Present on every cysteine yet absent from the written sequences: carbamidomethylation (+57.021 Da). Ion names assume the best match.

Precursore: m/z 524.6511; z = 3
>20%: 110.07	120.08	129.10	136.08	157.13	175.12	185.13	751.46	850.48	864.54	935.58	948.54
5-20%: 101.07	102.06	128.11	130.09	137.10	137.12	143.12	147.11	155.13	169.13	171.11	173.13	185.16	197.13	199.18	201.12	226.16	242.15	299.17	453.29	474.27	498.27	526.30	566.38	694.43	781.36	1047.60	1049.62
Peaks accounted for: none
Best hit: no peptide assigned
Precursor neutral mass: 1570.931 Da

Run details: Sample: Gallus gallus. Mitotic chromosome scaffolds isolated from SILAC-labelled cells with SMC2 on or off, mixed, digested and analysed by LC-MS/MS with HCD on an LTQ Orbitrap Velos. The sample: material: mitotic chromosome scaffold; silac mix: SMC2 on versus SMC2 off. Digestion of the proteins employed trypsin. Spectrometer: LTQ Orbitrap Velos.